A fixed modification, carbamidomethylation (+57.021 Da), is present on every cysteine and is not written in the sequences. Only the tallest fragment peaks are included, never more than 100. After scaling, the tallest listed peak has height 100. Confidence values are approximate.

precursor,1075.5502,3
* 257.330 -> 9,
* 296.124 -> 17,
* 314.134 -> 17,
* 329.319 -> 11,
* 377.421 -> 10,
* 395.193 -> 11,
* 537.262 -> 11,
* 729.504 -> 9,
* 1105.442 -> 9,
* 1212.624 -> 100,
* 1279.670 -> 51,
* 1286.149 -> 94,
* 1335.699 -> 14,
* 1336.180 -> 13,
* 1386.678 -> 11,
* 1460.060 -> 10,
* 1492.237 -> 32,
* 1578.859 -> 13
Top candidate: VAAPDTVFPFSQAESVWLPNHKDVLETAR (60%)
Precursor neutral mass: 3223.629 Da
Matched peaks: int PDT-H2O at 296.124; int PDT at 314.134; b6-H2O at 537.262; y21^2+ at 1212.624; y11 at 1279.670; y22^2+ at 1286.149; y23^2+ at 1335.699; y26^2+ at 1492.237; y13 at 1578.859

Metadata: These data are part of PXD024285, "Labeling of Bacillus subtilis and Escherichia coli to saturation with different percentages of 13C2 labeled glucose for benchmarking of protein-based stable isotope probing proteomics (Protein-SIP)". Species in the dataset: Escherichia coli and Bacillus subtilis subsp. subtilis 6051-HGW. Sample conditions: strain: ATCC 6051; material: cells; medium: Bacillus minimal medium with glucose; treatment: glucose-2-13C labeling; dose: 0% 13C2 glucose (natural abundance). Protease for the digest: trypsin. Peptides were fragmented with HCD and the spectra were recorded on Q Exactive Plus.